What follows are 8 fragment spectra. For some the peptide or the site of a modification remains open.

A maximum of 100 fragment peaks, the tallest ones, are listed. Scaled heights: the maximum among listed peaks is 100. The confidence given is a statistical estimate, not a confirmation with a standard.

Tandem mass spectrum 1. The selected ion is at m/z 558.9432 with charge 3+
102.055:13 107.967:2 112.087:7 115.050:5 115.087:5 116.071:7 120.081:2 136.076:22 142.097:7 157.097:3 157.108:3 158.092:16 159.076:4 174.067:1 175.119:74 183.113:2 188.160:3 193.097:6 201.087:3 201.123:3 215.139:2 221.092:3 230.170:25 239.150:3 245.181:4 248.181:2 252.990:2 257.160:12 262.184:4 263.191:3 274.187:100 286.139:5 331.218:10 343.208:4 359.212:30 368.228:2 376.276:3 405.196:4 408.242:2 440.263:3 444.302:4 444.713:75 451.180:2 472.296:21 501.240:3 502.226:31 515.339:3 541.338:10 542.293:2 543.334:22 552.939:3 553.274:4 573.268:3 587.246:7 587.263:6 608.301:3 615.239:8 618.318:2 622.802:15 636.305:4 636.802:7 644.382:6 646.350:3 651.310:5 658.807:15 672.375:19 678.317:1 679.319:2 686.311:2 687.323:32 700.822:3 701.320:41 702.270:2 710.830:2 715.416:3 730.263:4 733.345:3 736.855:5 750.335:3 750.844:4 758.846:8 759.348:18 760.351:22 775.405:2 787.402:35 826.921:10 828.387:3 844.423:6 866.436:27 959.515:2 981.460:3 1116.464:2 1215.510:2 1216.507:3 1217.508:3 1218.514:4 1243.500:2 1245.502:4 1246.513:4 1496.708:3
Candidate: unidentified
Measured neutral mass: 1673.808 Da

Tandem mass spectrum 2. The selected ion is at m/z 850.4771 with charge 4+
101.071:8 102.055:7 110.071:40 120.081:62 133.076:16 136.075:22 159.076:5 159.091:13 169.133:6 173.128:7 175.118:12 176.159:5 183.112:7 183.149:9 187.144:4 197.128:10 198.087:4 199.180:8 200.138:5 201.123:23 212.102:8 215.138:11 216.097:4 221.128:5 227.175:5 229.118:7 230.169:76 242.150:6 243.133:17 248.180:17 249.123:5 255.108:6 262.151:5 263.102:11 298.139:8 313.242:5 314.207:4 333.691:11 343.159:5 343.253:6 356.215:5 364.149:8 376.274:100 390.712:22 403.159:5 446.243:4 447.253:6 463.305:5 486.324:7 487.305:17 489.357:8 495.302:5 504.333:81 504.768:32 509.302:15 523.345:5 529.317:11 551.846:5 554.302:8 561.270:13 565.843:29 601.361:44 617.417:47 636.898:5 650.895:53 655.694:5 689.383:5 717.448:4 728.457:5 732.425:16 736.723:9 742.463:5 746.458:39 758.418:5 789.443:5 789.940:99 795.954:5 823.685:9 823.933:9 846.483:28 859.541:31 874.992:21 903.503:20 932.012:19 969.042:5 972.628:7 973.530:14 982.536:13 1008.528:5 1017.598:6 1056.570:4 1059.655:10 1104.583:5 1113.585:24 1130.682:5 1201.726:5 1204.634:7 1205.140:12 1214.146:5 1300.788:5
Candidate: [TMT6plex]-SEDK[TMT6plex]VIAVYDLGGGTFDISILEIQK[TMT6plex] isolated at M+1
Posterior probability: 99%
Not ruled out: none
Explained intensity: 74%
Measured neutral mass: 3397.879 Da (M+1 peak)
Fragment ions:
* 101.071 = Q immonium
* 102.055 = E immonium
* 120.081 = F immonium
* 136.075 = Y immonium
* 159.076 = int(GT)
* 173.128 = int(IS-CO)
* 183.112 = int(IS-H2O)
* 198.087 = int(GGT-H2O)
* 199.180 = int(IL-CO)
* 201.123 = int(IS)
* 215.138 = int(LE-CO)
* 216.097 = int(GGT)
* 221.128 = int(TF-CO)
* 227.175 = int(IL)
* 229.118 = int(DL)
* 230.169 = tag ion
* 242.150 = int(IQ)
* 243.133 = int(LE)
* 249.123 = int(TF)
* 263.102 = int(FD)
* 314.207 = int(ISI)
* 343.159 = int(DLGG)
* 356.215 = int(ILE)
* 364.149 = int(TFD)
* 376.274 = y1
* 446.243 = b2
* 486.324 = y2-H2O
* 487.305 = y2-NH3
* 504.333 = y2
* 509.302 = b5 2+
* 561.270 = b3
* 565.843 = b6 2+
* 601.361 = b7 2+
* 617.417 = y3
* 650.895 = b8 2+
* 732.425 = b9 2+
* 746.458 = y4
* 789.940 = b10 2+
* 846.483 = b11 2+
* 859.541 = y5
* 874.992 = b12 2+
* 903.503 = b13 2+
* 932.012 = b14 2+
* 972.628 = y6
* 973.530 = b15-H2O 2+
* 982.536 = b15 2+
* 1017.598 = b5
* 1059.655 = y7
* 1104.583 = b17-H2O 2+
* 1113.585 = b17 2+
* 1130.682 = b6
* 1201.726 = b7
* 1204.634 = b19-H2O 2+
* 1205.140 = b19-NH3 2+
* 1300.788 = b8

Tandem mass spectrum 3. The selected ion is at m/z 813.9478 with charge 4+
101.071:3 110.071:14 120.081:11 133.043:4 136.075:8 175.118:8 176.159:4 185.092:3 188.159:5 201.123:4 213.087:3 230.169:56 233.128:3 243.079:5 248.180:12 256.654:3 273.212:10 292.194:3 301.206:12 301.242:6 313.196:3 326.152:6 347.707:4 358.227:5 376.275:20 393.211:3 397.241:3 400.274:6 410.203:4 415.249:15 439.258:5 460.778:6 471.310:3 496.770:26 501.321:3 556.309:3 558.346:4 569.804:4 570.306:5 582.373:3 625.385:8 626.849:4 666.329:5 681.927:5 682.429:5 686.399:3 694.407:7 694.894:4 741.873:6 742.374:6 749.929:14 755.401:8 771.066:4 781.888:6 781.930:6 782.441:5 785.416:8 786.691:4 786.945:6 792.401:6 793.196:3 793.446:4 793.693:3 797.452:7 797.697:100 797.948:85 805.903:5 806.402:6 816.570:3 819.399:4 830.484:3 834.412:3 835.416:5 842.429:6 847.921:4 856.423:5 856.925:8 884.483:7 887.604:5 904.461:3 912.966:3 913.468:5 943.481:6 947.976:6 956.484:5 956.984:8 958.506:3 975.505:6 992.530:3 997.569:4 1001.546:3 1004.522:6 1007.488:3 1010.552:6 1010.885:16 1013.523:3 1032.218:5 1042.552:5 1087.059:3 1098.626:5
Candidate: [TMT6plex]-AVTGYRDPYTEQTISLFQAM[Oxidation]K[TMT6plex]K[TMT6plex] isolated at M+2
Posterior probability: 98%
Not ruled out: none
Explained intensity: 55%
Measured neutral mass: 3251.762 Da (M+2 peak)
Fragment ions:
* 101.071 = Q immonium
* 120.081 = F immonium
* 136.075 = Y immonium
* 230.169 = tag ion
* 273.212 = a1
* 301.206 = b1
* 376.275 = y1
* 400.274 = b2
* 439.258 = b6 2+
* 496.770 = b7 2+
* 501.321 = b3
* 558.346 = b4
* 741.873 = b11 2+
* 742.374 = b11 2+ isotope
* 797.452 = precursor-CH4SO 4+
* 797.697 = precursor-CH4SO 4+ isotope
* 797.948 = precursor-CH4SO 4+ 2nd isotope
* 805.903 = b12 2+
* 806.402 = b12 2+ isotope
* 816.570 = y3-CH4SO
* 856.423 = b13 2+
* 856.925 = b13 2+ isotope
* 887.604 = y4-CH4SO
* 904.461 = b14-NH3 2+
* 912.966 = b14 2+
* 913.468 = b14 2+ isotope
* 947.976 = b15-NH3 2+
* 956.484 = b15 2+
* 956.984 = b15 2+ isotope
* 975.505 = b7-NH3
* 992.530 = b7

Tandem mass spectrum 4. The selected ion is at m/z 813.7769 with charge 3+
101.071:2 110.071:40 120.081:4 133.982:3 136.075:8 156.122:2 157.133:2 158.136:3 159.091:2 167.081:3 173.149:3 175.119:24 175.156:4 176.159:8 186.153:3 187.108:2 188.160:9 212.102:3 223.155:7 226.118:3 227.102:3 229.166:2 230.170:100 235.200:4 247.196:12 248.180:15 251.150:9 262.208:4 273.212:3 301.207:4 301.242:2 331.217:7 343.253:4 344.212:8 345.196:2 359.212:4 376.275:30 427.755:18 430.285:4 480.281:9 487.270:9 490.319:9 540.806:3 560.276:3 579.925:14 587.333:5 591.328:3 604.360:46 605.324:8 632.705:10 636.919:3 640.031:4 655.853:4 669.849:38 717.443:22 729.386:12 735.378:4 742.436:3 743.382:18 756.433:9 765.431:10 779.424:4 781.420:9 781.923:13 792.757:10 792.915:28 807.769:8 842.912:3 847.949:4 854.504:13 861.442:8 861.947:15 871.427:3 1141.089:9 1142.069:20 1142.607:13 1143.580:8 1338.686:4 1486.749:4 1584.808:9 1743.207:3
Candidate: [TMT6plex]-NYK[TMT6plex]SEEEFVHINNK[TMT6plex] isolated at M+1
Posterior probability: 99%
Not ruled out: none
Explained intensity: 57%
Measured neutral mass: 2438.309 Da (M+1 peak)
Fragment ions:
* 110.071 = H immonium
* 120.081 = F immonium
* 136.075 = Y immonium
* 223.155 = int(HI-CO)
* 230.170 = tag ion
* 251.150 = int(HI)
* 344.212 = b1
* 376.275 = y1
* 427.755 = y5 2+
* 490.319 = y2
* 540.806 = b5 2+
* 587.333 = y3-NH3
* 604.360 = y3
* 605.324 = b6 2+
* 669.849 = b7 2+
* 717.443 = y4
* 735.378 = y10-H2O 2+
* 743.382 = b8 2+
* 792.915 = b9 2+
* 807.769 = precursor-NH3 3+
* 854.504 = y5
* 861.442 = b10 2+
* 861.947 = b10 2+ isotope
* 1338.686 = b7
* 1584.808 = b9

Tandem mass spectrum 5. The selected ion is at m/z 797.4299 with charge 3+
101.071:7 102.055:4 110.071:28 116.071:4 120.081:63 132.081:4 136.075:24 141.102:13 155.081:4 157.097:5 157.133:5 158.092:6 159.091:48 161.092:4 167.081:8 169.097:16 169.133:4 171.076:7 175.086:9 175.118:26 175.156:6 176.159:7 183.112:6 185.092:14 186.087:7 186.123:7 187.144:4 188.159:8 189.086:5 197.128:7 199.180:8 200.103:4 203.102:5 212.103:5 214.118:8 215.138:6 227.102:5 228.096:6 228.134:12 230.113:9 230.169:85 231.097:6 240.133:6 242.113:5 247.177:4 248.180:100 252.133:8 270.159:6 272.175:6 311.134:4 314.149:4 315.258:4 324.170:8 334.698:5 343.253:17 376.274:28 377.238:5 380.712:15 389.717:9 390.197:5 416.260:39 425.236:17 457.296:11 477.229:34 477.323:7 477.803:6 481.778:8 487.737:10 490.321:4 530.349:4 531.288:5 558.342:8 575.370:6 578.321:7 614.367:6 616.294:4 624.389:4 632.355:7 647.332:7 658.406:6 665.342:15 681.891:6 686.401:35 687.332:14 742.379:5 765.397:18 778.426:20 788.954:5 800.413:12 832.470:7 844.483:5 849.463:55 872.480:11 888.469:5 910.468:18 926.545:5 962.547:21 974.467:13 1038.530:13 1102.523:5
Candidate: [TMT6plex]-SNFSLAILNVGAPAAGM[Oxidation]N[Deamidated]AAVR
Posterior probability: 85%
Not ruled out: none
Explained intensity: 34%
Measured neutral mass: 2389.268 Da
Fragment ions:
* 120.081 = F immonium
* 158.092 = y1-NH3
* 175.118 = y1
* 200.103 = int(AAG)
* 228.134 = int(VGA)
* 230.169 = tag ion
* 240.133 = int(APA)
* 416.260 = y4
* 487.737 = y10 2+
* 531.288 = y5
* 647.332 = b4-H2O
* 665.342 = b4
* 742.379 = y8-CH4SO
* 778.426 = b5
* 849.463 = b6
* 910.468 = y10-CH4SO
* 962.547 = b7
* 974.467 = y10
* 1038.530 = y12-CH4SO
* 1102.523 = y12

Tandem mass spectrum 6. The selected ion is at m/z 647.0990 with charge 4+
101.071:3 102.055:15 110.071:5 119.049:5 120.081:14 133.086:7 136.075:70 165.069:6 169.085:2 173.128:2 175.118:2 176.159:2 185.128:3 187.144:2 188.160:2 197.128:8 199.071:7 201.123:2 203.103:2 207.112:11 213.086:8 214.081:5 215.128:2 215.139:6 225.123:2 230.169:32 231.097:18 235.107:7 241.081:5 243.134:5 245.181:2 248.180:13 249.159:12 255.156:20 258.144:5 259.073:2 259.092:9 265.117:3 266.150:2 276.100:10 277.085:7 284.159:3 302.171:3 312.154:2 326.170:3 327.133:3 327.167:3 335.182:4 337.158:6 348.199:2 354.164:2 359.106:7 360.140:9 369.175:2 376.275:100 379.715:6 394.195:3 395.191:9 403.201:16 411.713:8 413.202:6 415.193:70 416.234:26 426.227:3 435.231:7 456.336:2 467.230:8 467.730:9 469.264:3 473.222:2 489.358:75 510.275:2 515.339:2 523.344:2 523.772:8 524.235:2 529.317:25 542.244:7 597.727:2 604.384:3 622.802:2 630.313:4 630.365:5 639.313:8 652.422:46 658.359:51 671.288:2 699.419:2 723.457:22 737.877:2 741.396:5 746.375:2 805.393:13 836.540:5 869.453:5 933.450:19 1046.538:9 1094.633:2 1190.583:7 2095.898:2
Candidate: [TMT6plex]-SDLEMQIESLNEELAYLK[TMT6plex] isolated at M+2
Posterior probability: 95%
Not ruled out: none
Explained intensity: 41%
Measured neutral mass: 2584.367 Da (M+2 peak)
Fragment ions:
* 101.071 = Q immonium
* 102.055 = E immonium
* 136.075 = Y immonium
* 230.169 = tag ion
* 245.181 = y2 2+
* 376.275 = y1
* 489.358 = y2
* 652.422 = y3
* 723.457 = y4
* 805.393 = b5
* 836.540 = y5
* 933.450 = b6
* 1046.538 = b7
* 1094.633 = y7

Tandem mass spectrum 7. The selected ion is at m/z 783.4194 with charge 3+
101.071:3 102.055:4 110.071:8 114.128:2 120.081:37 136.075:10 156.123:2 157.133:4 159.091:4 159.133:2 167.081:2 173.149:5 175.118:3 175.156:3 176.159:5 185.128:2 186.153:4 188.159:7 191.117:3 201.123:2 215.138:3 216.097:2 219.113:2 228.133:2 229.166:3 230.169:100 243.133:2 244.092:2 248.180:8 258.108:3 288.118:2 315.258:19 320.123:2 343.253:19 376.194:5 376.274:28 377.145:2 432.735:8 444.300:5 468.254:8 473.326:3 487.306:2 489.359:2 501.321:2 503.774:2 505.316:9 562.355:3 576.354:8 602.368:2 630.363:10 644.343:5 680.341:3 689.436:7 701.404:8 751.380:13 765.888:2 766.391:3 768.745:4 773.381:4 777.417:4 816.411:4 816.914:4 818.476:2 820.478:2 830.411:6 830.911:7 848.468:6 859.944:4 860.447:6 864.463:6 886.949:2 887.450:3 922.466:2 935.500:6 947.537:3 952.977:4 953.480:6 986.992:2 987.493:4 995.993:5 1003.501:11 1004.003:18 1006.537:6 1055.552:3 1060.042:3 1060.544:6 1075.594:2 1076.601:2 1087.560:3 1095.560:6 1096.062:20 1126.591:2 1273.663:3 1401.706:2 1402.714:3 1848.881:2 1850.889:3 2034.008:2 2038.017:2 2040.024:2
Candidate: unidentified
Measured neutral mass: 2347.236 Da

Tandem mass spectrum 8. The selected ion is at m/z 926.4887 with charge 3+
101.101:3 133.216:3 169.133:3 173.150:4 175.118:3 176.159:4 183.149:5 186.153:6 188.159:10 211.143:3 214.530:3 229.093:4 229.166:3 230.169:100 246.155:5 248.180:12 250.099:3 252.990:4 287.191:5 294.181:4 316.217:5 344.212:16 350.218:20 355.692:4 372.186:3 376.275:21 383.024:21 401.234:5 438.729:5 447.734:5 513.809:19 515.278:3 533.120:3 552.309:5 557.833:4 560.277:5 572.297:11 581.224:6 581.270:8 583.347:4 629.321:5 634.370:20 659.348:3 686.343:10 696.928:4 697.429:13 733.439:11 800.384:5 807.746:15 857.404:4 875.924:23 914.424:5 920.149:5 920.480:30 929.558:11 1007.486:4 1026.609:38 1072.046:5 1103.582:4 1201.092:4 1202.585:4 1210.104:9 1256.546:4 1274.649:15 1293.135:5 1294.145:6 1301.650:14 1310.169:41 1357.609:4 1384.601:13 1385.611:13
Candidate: [TMT6plex]-GGGGGGGGGGGGGGGGGGQPLRPPVVGSNK[TMT6plex] isolated at M+1
Posterior probability: 99%
Not ruled out: none
Explained intensity: 61%
Measured neutral mass: 2776.444 Da (M+1 peak)
Fragment ions:
* 183.149 = int(PL-CO)
* 211.143 = int(PL)
* 229.093 = int(GGGG)
* 230.169 = tag ion
* 287.191 = b1
* 294.181 = int(PPV)
* 316.217 = a2
* 344.212 = b2
* 376.275 = y1
* 401.234 = b3
* 513.809 = y8 2+
* 515.278 = b5
* 572.297 = b6
* 583.347 = y9-NH3 2+
* 629.321 = b7
* 634.370 = y4
* 686.343 = b8
* 696.928 = y11 2+
* 697.429 = y11 2+ isotope
* 733.439 = y5
* 800.384 = b10
* 857.404 = b11
* 875.924 = b22 2+
* 914.424 = b12
* 920.149 = precursor-H2O 3+
* 920.480 = precursor-NH3 3+
* 929.558 = y7
* 1026.609 = y8
* 1072.046 = b26 2+
* 1201.092 = b29 2+
* 1256.546 = b18
* 1384.601 = b19
* 1385.611 = b19 isotope

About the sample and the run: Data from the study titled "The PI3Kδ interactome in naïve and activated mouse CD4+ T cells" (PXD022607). The sample was sourced from Mus musculus. The sample: material: CD4+ T cell blasts; extract: streptavidin affinity purification; mixed: p110δ-AviTag vs control pull-down, unstimulated vs TCR-stimulated. For digestion, trypsin was used. The measurements used Q Exactive Plus as the mass spectrometer and HCD for fragmentation.